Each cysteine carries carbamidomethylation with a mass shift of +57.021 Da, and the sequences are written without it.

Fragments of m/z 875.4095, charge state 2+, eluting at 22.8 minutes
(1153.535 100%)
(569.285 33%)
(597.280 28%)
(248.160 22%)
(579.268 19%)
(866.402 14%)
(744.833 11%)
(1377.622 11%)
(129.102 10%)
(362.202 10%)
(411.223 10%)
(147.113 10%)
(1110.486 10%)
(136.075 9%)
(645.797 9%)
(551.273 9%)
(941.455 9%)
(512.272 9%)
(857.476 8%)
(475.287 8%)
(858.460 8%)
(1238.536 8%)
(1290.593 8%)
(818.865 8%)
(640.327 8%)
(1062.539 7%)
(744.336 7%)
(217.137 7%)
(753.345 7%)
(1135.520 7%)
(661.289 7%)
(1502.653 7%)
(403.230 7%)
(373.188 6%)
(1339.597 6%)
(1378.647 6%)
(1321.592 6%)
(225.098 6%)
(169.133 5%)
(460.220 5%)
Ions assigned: 147.11 y1 +K, 248.16 y2 +T, 411.22 y3 +Y, 512.27 y4 +T, 640.33 y5 +Q, 941.46 y8 +TAE, 1153.54 y10 +PD, 1290.59 y11 +H, 645.80 y11 2+, 1377.62 y12 +S, 753.35 y13 2+ +Q, 818.87 y14 2+ +M, 373.19 b3 +LMQ, 460.22 b4 +S, 597.28 b5 +H, 1110.49 b10, 1238.54 b11 +Q, 1339.60 b12 +T, 1502.65 b13 +Y, 129.10 y1-H2O, 1135.52 y10-H2O, 744.34 y13-H2O 2+, 744.83 y13-NH3 2+, 579.27 b5-H2O, 1321.59 b12-H2O, 661.29 b12-H2O 2+, 217.14 a2, 569.29 a5, 866.40 precursor-H2O 2+, 225.10 SH internal, 136.08 imm Y
Proposed sequence: LMQSHPDTAEQTYTK (prob. 99%)
PTMs: none | Mass error: +0.3 ppm | Intensity explained: 86% | Backbone bonds with an ion: 11 of 14 | Observed mass: 1748.804 Da

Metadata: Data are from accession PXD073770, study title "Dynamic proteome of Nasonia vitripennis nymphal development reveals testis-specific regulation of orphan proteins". Biological source: Nasonia vitripennis. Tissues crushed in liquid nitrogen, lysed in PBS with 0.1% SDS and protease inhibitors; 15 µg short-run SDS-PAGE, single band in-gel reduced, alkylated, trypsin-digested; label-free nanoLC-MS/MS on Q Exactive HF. The proteins underwent trypsin digestion. Instrument: Q Exactive HF.